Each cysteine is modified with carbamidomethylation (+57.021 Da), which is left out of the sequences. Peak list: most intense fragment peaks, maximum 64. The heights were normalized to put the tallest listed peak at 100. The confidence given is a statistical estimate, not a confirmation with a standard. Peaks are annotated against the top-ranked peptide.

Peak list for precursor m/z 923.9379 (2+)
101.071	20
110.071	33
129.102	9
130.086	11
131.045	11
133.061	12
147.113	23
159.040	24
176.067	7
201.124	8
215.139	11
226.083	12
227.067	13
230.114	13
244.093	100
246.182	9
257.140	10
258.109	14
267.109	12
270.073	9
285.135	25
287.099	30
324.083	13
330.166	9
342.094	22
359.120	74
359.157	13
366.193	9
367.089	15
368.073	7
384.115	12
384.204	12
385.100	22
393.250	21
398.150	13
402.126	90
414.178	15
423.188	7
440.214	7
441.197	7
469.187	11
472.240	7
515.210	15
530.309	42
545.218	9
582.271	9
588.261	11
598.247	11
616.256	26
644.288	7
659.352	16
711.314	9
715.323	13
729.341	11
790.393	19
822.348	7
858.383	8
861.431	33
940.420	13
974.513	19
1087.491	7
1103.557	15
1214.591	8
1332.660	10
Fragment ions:
| m/z | ion |
|---|---|
| 147.11 | y1 |
| 246.18 | y2 |
| 393.25 | y3 |
| 530.31 | y4 |
| 659.35 | y5 |
| 790.39 | y6 |
| 861.43 | y7 |
| 974.51 | y8 |
| 1103.56 | y9 |
| 1332.66 | y11 |
| 159.04 | b1 |
| 287.10 | b2 |
| 402.13 | b3 |
| 515.21 | b4 |
| 616.26 | b5 |
| 129.10 | y1-H2O |
| 130.09 | y1-NH3 |
| 1214.59 | y10-NH3 |
| 270.07 | b2-NH3 |
| 384.12 | b3-H2O |
| 385.10 | b3-NH3 |
| 598.25 | b5-H2O |
| 131.05 | a1 |
| 588.26 | a5 |
| 215.14 | internal LT |
| 230.11 | internal TQ |
| 244.09 | internal QD |
| 257.14 | internal HF-CO |
| 258.11 | internal QE |
| 267.11 | internal EH |
| 285.14 | internal HF |
| 330.17 | internal DLT |
| 359.16 | internal TQE |
| 384.20 | internal HFV |
| 398.15 | internal MEH |
| 414.18 | internal EHF |
| 469.19 | internal AMEH |
| 472.24 | internal LTQE |
| 545.22 | internal MEHF |
| 101.07 | immonium Q |
| 110.07 | immonium H |
Putative peptide: [Carbamyl]-DQDLTQEIAMEHFVK, 0.99
Modified residues: carbamylation on the N-terminus; Molecular formula: C79H123N21O28S; Precursor mass error: +2.5 ppm; Backbone bonds with an ion: 14 of 14; Protein match: A-kinase anchor protein 8-like (AKAP8L, Q9ULX6); Order not shown by the fragments: none

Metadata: The sample originates from Homo sapiens. Experimental condition: clinical group: histologically normal; time: adult; material: CD4+ T cells; extract: basic reversed-phase peptide fractionation; method: basic reversed-phase fractionation, LTQ Orbitrap Velos; fraction: 01. The enzyme used for digestion was trypsin. Fragmentation = HCD.